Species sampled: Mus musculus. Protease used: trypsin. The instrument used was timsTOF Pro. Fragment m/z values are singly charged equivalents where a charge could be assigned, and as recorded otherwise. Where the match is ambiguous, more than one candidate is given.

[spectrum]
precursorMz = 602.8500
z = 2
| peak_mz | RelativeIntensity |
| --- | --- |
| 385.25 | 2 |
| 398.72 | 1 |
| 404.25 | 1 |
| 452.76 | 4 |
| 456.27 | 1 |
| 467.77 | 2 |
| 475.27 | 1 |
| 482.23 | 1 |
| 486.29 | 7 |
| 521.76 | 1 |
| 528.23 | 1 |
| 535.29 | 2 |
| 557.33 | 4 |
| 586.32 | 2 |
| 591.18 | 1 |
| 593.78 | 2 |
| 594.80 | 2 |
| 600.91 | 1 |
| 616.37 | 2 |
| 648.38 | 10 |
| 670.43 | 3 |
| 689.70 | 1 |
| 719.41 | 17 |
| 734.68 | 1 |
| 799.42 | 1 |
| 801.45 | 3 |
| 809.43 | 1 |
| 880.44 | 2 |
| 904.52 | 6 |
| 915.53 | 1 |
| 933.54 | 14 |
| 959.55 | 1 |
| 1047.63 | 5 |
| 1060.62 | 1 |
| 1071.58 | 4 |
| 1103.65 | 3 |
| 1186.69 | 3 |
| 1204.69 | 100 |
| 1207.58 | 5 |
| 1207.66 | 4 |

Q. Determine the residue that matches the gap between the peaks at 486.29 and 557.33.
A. Taking the difference yields 71.04, in agreement with alanine (A), residue mass 71.04.

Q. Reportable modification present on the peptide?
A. Yes, namely hydroxyisobutyrylation on K4.

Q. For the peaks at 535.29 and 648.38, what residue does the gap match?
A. They sit 113.09 apart, and that matches leucine or isoleucine (L/I) (residue mass 113.08).

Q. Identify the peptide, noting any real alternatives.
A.
1. TGLK(+86.04)ALMTVGK (fairly confident)

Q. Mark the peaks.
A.
385.25  int(GLK(+86.04))
404.25  y4
486.29  b4
535.29  y5
557.33  b5
648.38  y6
719.41  y7
801.45  b7
915.53  y8-18
933.54  y8
1103.65  y10
1204.69  parent

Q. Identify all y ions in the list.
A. y4, y5, y6, y7, y8 and y10.

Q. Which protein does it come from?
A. Asparagine--tRNA ligase, cytoplasmic (Nars1, Q8BP47), residues 39 to 49.

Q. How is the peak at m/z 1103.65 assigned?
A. m/z 1103.65 is y10: the last 10 residues (GLKALMTVGK), charge 1+.

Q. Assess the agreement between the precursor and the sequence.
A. The error is -3.5 ppm relative to the theoretical m/z of 602.8521.